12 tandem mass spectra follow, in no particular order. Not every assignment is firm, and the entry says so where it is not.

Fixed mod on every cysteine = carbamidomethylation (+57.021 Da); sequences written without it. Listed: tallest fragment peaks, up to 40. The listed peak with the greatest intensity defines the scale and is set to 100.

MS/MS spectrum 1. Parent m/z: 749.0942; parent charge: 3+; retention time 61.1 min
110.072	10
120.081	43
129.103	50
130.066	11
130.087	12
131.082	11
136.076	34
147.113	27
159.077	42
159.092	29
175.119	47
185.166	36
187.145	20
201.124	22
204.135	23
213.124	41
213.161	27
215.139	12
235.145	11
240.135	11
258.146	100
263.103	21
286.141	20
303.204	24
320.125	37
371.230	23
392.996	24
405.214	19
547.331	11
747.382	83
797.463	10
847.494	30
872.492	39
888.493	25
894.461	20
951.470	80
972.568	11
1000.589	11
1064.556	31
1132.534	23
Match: SAVLVSNSQFLVKPLDMIVGK
Match confidence: confident
Calculated monoisotopic mass: 2244.2552 Da
Mass error: +2.5 ppm
Protein match: Tubulin delta chain (TUBD1, Q9UJT1)
Order not shown by the fragments: S1-A2, S6-V12, P14-D16, M17-I18
Matched peaks:
110.072	10	n/a
120.081	43	immonium F
129.103	50	y1-18
130.066	11	n/a
130.087	12	y1-17
131.082	11	a2
136.076	34	n/a
147.113	27	y1
159.077	42	b2
159.092	29	n/a
175.119	47	n/a
185.166	36	n/a
187.145	20	n/a
201.124	22	n/a
204.135	23	y2
213.124	41	n/a
213.161	27	n/a
215.139	12	n/a
235.145	11	n/a
240.135	11	b3-18
258.146	100	b3
263.103	21	n/a
286.141	20	n/a
303.204	24	y3
320.125	37	n/a
371.230	23	b4
392.996	24	n/a
405.214	19	n/a
547.331	11	y5
747.382	83	n/a
797.463	10	n/a
847.494	30	n/a
872.492	39	y8
888.493	25	y16^2
894.461	20	n/a
951.470	80	n/a
972.568	11	n/a
1000.589	11	y9
1064.556	31	n/a
1132.534	23	n/a

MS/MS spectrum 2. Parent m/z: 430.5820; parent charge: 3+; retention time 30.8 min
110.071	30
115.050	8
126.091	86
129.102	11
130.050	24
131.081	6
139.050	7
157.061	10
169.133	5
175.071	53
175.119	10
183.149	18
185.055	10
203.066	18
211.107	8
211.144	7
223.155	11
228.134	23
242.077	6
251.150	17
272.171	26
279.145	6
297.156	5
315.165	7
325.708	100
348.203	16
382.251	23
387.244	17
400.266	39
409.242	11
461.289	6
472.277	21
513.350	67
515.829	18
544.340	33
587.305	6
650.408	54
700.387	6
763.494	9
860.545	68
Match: DSGK(+42.01)PLHIKPR
Match confidence: confident
Calculated monoisotopic mass: 1288.7252 Da
Mass error: -0.8 ppm
Protein match: Zinc finger CCCH domain-containing protein 3 (ZC3H3, Q8IXZ2)
Order not shown by the fragments: D1-S2
Matched peaks:
110.071	30	immonium H
115.050	8	n/a
126.091	86	immonium K(ac)-17
129.102	11	n/a
130.050	24	n/a
131.081	6	n/a
139.050	7	n/a
157.061	10	n/a
169.133	5	n/a
175.071	53	a2
175.119	10	y1
183.149	18	internal PL-28
185.055	10	b2-18
203.066	18	b2
211.107	8	n/a
211.144	7	internal PL
223.155	11	internal LH-28
228.134	23	internal GK(+42.01)
242.077	6	b3-18
251.150	17	internal LH
272.171	26	y2
279.145	6	n/a
297.156	5	internal SGK(+42.01)-18
315.165	7	internal SGK(+42.01)
325.708	100	y5^2
348.203	16	internal PLH
382.251	23	y6^2
387.244	17	n/a
400.266	39	y3
409.242	11	n/a
461.289	6	internal PLHI
472.277	21	n/a
513.350	67	y4
515.829	18	y8^2
544.340	33	y9^2
587.305	6	n/a
650.408	54	y5
700.387	6	n/a
763.494	9	y6
860.545	68	y7

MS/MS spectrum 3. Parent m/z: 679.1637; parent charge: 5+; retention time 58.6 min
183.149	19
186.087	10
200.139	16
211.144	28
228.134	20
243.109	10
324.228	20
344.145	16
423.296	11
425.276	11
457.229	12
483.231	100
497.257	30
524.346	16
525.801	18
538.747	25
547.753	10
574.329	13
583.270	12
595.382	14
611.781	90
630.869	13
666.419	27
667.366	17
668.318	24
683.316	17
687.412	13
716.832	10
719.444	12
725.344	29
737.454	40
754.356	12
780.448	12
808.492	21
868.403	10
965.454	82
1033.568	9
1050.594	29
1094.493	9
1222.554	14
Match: TPLLVAAAANQPLIVEDLLNLGAEPNAADHQGR
Match confidence: fairly confident
Calculated monoisotopic mass: 3390.7896 Da
Mass error: -2.2 ppm
Protein match: NF-kappa-B inhibitor delta (NFKBID, Q8NI38)
Order not shown by the fragments: T1-L4, N10-Q11, P12-L19, A28-D29, H30-R33
Matched peaks:
183.149	19	internal PL-28
186.087	10	internal AN
200.139	16	internal LN-28
211.144	28	internal PL
228.134	20	internal LN
243.109	10	internal NQ
324.228	20	internal PLL
344.145	16	internal VED
423.296	11	internal PLLV
425.276	11	b4
457.229	12	internal IVED
483.231	100	y9^2
497.257	30	y4
524.346	16	b5
525.801	18	n/a
538.747	25	y10-18^2
547.753	10	y10^2
574.329	13	n/a
583.270	12	y11^2
595.382	14	b6
611.781	90	y12^2
630.869	13	n/a
666.419	27	b7
667.366	17	internal PLIVED
668.318	24	y13^2
683.316	17	y6
687.412	13	n/a
716.832	10	y14-17^2
719.444	12	b8-18
725.344	29	y14^2
737.454	40	b8
754.356	12	y7
780.448	12	n/a
808.492	21	b9
868.403	10	y8
965.454	82	y9
1033.568	9	b11-17
1050.594	29	b11
1094.493	9	y10
1222.554	14	y12

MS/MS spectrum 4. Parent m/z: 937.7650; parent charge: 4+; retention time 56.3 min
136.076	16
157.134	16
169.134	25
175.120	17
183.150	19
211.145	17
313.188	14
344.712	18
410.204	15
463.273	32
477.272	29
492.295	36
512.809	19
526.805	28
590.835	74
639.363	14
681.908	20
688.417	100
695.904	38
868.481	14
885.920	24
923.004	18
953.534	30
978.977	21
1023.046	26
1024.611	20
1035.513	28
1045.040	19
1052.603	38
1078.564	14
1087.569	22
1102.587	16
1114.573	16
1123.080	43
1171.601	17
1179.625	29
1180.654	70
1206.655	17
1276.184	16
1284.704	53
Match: ALQLFRSHVQPLLAEAEISFTLMLTERRNHAR
Match confidence: fairly confident
Calculated monoisotopic mass: 3747.0155 Da
Mass error: +4.1 ppm
Protein match: Sphingosine kinase 1 (SPHK1, Q9NYA1)
Order not shown by the fragments: A1-Q3, L4-H8, A16-E17, I18-A31
Matched peaks:
136.076	16	n/a
157.134	16	a2
169.134	25	n/a
175.120	17	y1
183.150	19	internal PL-28
211.145	17	internal PL
313.188	14	b3
344.712	18	n/a
410.204	15	n/a
463.273	32	n/a
477.272	29	b8^2
492.295	36	n/a
512.809	19	n/a
526.805	28	b9^2
590.835	74	b10^2
639.363	14	b11^2
681.908	20	n/a
688.417	100	n/a
695.904	38	b12^2
868.481	14	n/a
885.920	24	n/a
923.004	18	y15^2
953.534	30	b8
978.977	21	n/a
1023.046	26	y17^2
1024.611	20	a9
1035.513	28	n/a
1045.040	19	n/a
1052.603	38	b9
1078.564	14	y18-18^2
1087.569	22	y18^2
1102.587	16	n/a
1114.573	16	y19-17^2
1123.080	43	y19^2
1171.601	17	n/a
1179.625	29	y20^2
1180.654	70	b10
1206.655	17	n/a
1276.184	16	y22-17^2
1284.704	53	y22^2

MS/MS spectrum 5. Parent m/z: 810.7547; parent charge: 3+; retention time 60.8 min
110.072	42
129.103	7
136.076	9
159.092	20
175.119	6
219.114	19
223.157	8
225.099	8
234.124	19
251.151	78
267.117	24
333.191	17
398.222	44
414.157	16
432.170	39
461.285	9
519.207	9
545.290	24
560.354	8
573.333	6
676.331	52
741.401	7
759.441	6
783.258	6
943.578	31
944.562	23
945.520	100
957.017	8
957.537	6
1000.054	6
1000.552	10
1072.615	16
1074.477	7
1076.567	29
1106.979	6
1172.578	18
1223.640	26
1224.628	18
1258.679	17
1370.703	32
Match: YMHSGPVVAMVWEGLNVVKTGR
Match confidence: fairly confident
Calculated monoisotopic mass: 2429.2348 Da
Mass error: +3.1 ppm
Protein match: Nucleoside diphosphate kinase A (NME1, P15531)
Order not shown by the fragments: Y1-H3, G5-V11, G14-V17, T20-G21
Matched peaks:
110.072	42	immonium H
129.103	7	n/a
136.076	9	immonium Y
159.092	20	immonium W
175.119	6	y1
219.114	19	n/a
223.157	8	n/a
225.099	8	n/a
234.124	19	n/a
251.151	78	n/a
267.117	24	a2
333.191	17	y3
398.222	44	n/a
414.157	16	b3-18
432.170	39	b3
461.285	9	y4
519.207	9	b4
545.290	24	n/a
560.354	8	y5
573.333	6	n/a
676.331	52	n/a
741.401	7	n/a
759.441	6	n/a
783.258	6	n/a
943.578	31	y9
944.562	23	n/a
945.520	100	n/a
957.017	8	n/a
957.537	6	n/a
1000.054	6	y19^2
1000.552	10	y19^2 M+1
1072.615	16	y10
1074.477	7	n/a
1076.567	29	n/a
1106.979	6	n/a
1172.578	18	b11
1223.640	26	n/a
1224.628	18	n/a
1258.679	17	y11
1370.703	32	n/a

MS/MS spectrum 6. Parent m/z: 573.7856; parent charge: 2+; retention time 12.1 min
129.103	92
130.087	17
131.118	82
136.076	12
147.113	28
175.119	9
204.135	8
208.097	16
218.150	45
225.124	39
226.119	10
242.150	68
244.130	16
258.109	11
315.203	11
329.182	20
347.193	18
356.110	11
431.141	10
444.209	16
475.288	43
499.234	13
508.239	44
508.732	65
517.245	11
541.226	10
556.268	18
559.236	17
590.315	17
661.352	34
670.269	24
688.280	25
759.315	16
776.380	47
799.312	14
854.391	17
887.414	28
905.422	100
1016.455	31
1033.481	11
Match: LQEDADKEAK
Match confidence: confident
Calculated monoisotopic mass: 1145.5564 Da
Mass error: +0.2 ppm
Protein match: Guanine nucleotide-binding protein G(t) subunit alpha-2 (GNAT2, P19087)
Order not shown by the fragments: none
Matched peaks:
129.103	92	y1-18
130.087	17	y1-17
131.118	82	n/a
136.076	12	n/a
147.113	28	y1
175.119	9	n/a
204.135	8	n/a
208.097	16	n/a
218.150	45	y2
225.124	39	b2-17
226.119	10	n/a
242.150	68	b2
244.130	16	internal DK
258.109	11	internal QE
315.203	11	n/a
329.182	20	y3-18
347.193	18	y3
356.110	11	n/a
431.141	10	internal EDAD
444.209	16	y8-18^2
475.288	43	y4
499.234	13	n/a
508.239	44	y9-18^2
508.732	65	y9-17^2
517.245	11	y9^2
541.226	10	n/a
556.268	18	n/a
559.236	17	n/a
590.315	17	y5
661.352	34	y6
670.269	24	n/a
688.280	25	n/a
759.315	16	n/a
776.380	47	y7
799.312	14	n/a
854.391	17	n/a
887.414	28	y8-18
905.422	100	y8
1016.455	31	y9-17
1033.481	11	y9

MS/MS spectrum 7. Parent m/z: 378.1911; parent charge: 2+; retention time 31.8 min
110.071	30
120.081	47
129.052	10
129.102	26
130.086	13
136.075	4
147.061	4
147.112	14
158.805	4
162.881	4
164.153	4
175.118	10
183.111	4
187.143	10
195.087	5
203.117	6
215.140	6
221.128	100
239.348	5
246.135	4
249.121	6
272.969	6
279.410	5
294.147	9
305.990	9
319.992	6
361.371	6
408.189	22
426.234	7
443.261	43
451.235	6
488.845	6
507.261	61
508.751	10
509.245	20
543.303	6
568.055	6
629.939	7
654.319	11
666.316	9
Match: TFVNM(+15.99)K
Match confidence: confident
Calculated monoisotopic mass: 754.3684 Da
Mass error: -0.9 ppm
Protein match: NF-kappa-B inhibitor delta (NFKBID, Q8NI38)
Order not shown by the fragments: none
Matched peaks:
110.071	30	n/a
120.081	47	immonium F
129.052	10	n/a
129.102	26	y1-18
130.086	13	y1-17
136.075	4	n/a
147.061	4	n/a
147.112	14	y1
158.805	4	n/a
162.881	4	n/a
164.153	4	n/a
175.118	10	n/a
183.111	4	n/a
187.143	10	n/a
195.087	5	n/a
203.117	6	n/a
215.140	6	n/a
221.128	100	a2
239.348	5	n/a
246.135	4	n/a
249.121	6	b2
272.969	6	n/a
279.410	5	n/a
294.147	9	y2
305.990	9	n/a
319.992	6	n/a
361.371	6	n/a
408.189	22	y3
426.234	7	n/a
443.261	43	y4-64
451.235	6	n/a
488.845	6	n/a
507.261	61	y4
508.751	10	n/a
509.245	20	n/a
543.303	6	n/a
568.055	6	n/a
629.939	7	n/a
654.319	11	y5
666.316	9	n/a

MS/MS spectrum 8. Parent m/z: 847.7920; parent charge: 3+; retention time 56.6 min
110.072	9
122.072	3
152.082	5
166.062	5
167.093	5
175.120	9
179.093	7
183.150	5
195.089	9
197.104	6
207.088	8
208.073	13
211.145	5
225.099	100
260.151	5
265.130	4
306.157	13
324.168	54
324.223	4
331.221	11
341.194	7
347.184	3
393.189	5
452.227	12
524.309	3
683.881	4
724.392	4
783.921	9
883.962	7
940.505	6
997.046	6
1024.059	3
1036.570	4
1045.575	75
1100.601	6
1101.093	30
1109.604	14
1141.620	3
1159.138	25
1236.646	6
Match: SHVQPLLAEAEISFTLMLTERR
Match confidence: fairly confident
Calculated monoisotopic mass: 2540.3421 Da
Mass error: +4.7 ppm
Protein match: Sphingosine kinase 1 (SPHK1, Q9NYA1)
Order not shown by the fragments: S1-H2, A8-E9, A10-E11, I12-E20
Matched peaks:
110.072	9	immonium H
122.072	3	n/a
152.082	5	n/a
166.062	5	n/a
167.093	5	n/a
175.120	9	y1
179.093	7	n/a
183.150	5	internal PL-28
195.089	9	n/a
197.104	6	a2
207.088	8	b2-18
208.073	13	n/a
211.145	5	internal PL
225.099	100	b2
260.151	5	n/a
265.130	4	n/a
306.157	13	b3-18
324.168	54	b3
324.223	4	n/a
331.221	11	y2
341.194	7	n/a
347.184	3	n/a
393.189	5	n/a
452.227	12	b4
524.309	3	internal PLLAE
683.881	4	y11^2
724.392	4	n/a
783.921	9	y13^2
883.962	7	y15^2
940.505	6	y16^2
997.046	6	y17^2
1024.059	3	n/a
1036.570	4	y18-18^2
1045.575	75	y18^2
1100.601	6	y19-18^2
1101.093	30	y19-17^2
1109.604	14	y19^2
1141.620	3	n/a
1159.138	25	y20^2
1236.646	6	y10-17

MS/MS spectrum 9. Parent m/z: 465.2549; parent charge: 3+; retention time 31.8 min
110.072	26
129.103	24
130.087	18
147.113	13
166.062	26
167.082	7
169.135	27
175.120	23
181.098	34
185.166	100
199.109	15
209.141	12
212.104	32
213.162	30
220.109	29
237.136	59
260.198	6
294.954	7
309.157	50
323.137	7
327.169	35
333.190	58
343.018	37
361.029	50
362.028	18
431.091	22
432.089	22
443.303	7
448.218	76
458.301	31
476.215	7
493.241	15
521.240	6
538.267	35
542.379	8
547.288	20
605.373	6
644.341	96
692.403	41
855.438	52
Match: VLPTQPNPVDASR
Match confidence: confident
Calculated monoisotopic mass: 1392.7361 Da
Mass error: +4.8 ppm
Protein match: ER membrane protein complex subunit 1 (EMC1, Q8N766)
Order not shown by the fragments: V1-L2, P3-Q5, P6-N7, A11-S12
Matched peaks:
110.072	26	n/a
129.103	24	n/a
130.087	18	n/a
147.113	13	n/a
166.062	26	n/a
167.082	7	n/a
169.135	27	n/a
175.120	23	y1
181.098	34	n/a
185.166	100	a2
199.109	15	n/a
209.141	12	n/a
212.104	32	n/a
213.162	30	b2
220.109	29	n/a
237.136	59	n/a
260.198	6	n/a
294.954	7	n/a
309.157	50	internal PNP
323.137	7	n/a
327.169	35	internal PTQ
333.190	58	y3
343.018	37	n/a
361.029	50	n/a
362.028	18	n/a
431.091	22	n/a
432.089	22	n/a
443.303	7	n/a
448.218	76	y4
458.301	31	n/a
476.215	7	n/a
493.241	15	n/a
521.240	6	n/a
538.267	35	internal PTQPN
542.379	8	n/a
547.288	20	y5
605.373	6	n/a
644.341	96	y6
692.403	41	n/a
855.438	52	y8

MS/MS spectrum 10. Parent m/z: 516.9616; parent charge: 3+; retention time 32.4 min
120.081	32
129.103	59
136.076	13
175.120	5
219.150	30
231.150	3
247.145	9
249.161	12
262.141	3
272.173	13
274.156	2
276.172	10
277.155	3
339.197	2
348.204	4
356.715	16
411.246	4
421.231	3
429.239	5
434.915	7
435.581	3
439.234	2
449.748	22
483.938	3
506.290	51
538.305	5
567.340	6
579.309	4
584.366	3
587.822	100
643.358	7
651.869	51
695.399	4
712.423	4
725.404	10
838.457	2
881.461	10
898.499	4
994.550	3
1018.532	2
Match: VFKYLGEQGVRPR
Match confidence: confident
Calculated monoisotopic mass: 1547.8572 Da
Mass error: +3.7 ppm
Protein match: Phosphoethanolamine/phosphocholine phosphatase (PHOSPHO1, Q8TCT1)
Order not shown by the fragments: G6-E7, G9-R11
Matched peaks:
120.081	32	immonium F
129.103	59	n/a
136.076	13	immonium Y
175.120	5	y1
219.150	30	a2
231.150	3	n/a
247.145	9	b2
249.161	12	internal YL-28
262.141	3	n/a
272.173	13	y2
274.156	2	n/a
276.172	10	internal FK
277.155	3	internal YL
339.197	2	n/a
348.204	4	y6-17^2
356.715	16	y6^2
411.246	4	y3-17
421.231	3	n/a
429.239	5	n/a
434.915	7	y11^3
435.581	3	n/a
439.234	2	internal FKY
449.748	22	y8^2
483.938	3	y12^3
506.290	51	y9^2
538.305	5	b4
567.340	6	y5-17
579.309	4	y10-17^2
584.366	3	y5
587.822	100	y10^2
643.358	7	y11-17^2
651.869	51	y11^2
695.399	4	y6-17
712.423	4	y6
725.404	10	y12^2
838.457	2	n/a
881.461	10	y8-17
898.499	4	n/a
994.550	3	y9-17
1018.532	2	n/a

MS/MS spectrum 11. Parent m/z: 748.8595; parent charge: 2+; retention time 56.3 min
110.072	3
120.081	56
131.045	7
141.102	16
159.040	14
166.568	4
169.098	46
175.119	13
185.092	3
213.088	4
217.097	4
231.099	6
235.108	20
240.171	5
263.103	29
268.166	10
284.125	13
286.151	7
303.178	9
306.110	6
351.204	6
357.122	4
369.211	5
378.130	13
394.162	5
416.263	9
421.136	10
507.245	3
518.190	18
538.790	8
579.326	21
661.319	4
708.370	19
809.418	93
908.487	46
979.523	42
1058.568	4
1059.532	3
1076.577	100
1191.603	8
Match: (+43.01)-DFDPAVTEYIQR
Match confidence: confident
Calculated monoisotopic mass: 1495.6943 Da
Mass error: +6.8 ppm
Protein match: Fructose-1,6-bisphosphatase 1 (FBP1, P09467)
Order not shown by the fragments: none
Matched peaks:
110.072	3	n/a
120.081	56	immonium F
131.045	7	a1
141.102	16	internal PA-28
159.040	14	b1
166.568	4	n/a
169.098	46	internal PA
175.119	13	y1
185.092	3	internal DP-28
213.088	4	internal DP
217.097	4	n/a
231.099	6	internal TE
235.108	20	internal FD-28
240.171	5	n/a
263.103	29	internal FD
268.166	10	internal PAV
284.125	13	internal DPA
286.151	7	y2-17
303.178	9	y2
306.110	6	b2
351.204	6	n/a
357.122	4	n/a
369.211	5	internal PAVT
378.130	13	n/a
394.162	5	internal TEY
416.263	9	y3
421.136	10	b3
507.245	3	internal TEYI
518.190	18	b4
538.790	8	y9^2
579.326	21	y4
661.319	4	internal PAVTEY
708.370	19	y5
809.418	93	y6
908.487	46	y7
979.523	42	y8
1058.568	4	y9-18
1059.532	3	n/a
1076.577	100	y9
1191.603	8	y10

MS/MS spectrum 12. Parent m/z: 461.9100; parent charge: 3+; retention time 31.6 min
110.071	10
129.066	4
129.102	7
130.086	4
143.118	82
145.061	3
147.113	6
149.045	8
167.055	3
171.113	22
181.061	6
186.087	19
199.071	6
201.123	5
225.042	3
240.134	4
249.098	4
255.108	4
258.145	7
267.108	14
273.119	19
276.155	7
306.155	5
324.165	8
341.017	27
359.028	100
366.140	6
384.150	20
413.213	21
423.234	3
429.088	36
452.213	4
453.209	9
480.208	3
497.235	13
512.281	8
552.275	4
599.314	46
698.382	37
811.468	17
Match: AVESGQ(+0.98)LVSVHEK
Match confidence: tentative
Next best: AVESGQLVSVHEK with an M+1 precursor - tentative
Either deamidation, or the instrument picked a heavier isotope.
Protein match: rRNA-processing protein UTP23 homolog (UTP23, Q9BRU9)
Matched peaks (first sequence):
110.071	10	immonium H
129.066	4	n/a
129.102	7	y1-18
130.086	4	y1-17
143.118	82	a2
145.061	3	internal SG
147.113	6	y1
149.045	8	n/a
167.055	3	n/a
171.113	22	b2
181.061	6	n/a
186.087	19	n/a
199.071	6	n/a
201.123	5	n/a
225.042	3	n/a
240.134	4	n/a
249.098	4	internal HE-18
255.108	4	n/a
258.145	7	y2-18
267.108	14	internal HE
273.119	19	n/a
276.155	7	y2
306.155	5	internal SVH-18
324.165	8	internal SVH
341.017	27	n/a
359.028	100	n/a
366.140	6	n/a
384.150	20	n/a
413.213	21	y3
423.234	3	internal VSVH
429.088	36	n/a
452.213	4	n/a
453.209	9	internal SVHE
480.208	3	n/a
497.235	13	n/a
512.281	8	y4
552.275	4	n/a
599.314	46	y5
698.382	37	y6
811.468	17	y7

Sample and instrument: The biological material was derived from Homo sapiens. Proteins were subjected to digestion with trypsin. Peptides were fragmented with HCD.